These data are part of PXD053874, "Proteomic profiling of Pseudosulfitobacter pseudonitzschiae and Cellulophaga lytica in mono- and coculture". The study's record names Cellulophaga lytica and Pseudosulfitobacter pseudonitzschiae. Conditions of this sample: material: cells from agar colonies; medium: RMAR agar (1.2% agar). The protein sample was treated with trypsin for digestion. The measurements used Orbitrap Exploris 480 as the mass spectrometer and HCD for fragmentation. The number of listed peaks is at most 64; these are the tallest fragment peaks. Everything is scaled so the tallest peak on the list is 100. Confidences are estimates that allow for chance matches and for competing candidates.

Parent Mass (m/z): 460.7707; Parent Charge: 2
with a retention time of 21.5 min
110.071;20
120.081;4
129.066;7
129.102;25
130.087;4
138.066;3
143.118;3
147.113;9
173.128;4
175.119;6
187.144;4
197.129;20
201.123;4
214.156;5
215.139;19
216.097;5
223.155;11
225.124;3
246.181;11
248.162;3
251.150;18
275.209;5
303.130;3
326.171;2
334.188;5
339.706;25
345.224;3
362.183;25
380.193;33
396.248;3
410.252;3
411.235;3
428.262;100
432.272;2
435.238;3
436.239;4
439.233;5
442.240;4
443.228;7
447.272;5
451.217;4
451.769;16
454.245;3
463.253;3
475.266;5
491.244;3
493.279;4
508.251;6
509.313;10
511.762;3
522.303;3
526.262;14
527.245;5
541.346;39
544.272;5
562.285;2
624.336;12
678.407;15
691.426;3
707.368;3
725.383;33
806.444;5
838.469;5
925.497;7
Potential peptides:
#1 ELHLPVGR (prob. 99%)
Modifications: none | Explained intensity: 59% | Protein match: Cytochrome c oxidase subunit 2 (Celly_1862, F0RCI8) | Protein positions: 220-227 | Protein's organism: Cellulophaga lytica | Measured neutral mass: 919.527 Da
Interpreted peaks: imm H = 110.07, y1 = 175.12, PV internal = 197.13, a2 = 215.14, LH-CO internal = 223.16, b2-H2O = 225.12, LH internal = 251.15, y6++ = 339.71, b3-H2O = 362.18, b3 = 380.19, y7++ = 396.25, y4-H2O = 410.25, y4-NH3 = 411.24, y4 = 428.26, HLPV internal = 447.27, p-H2O++ = 451.77, b4-H2O = 475.27, b4 = 493.28, y5 = 541.35, y6 = 678.41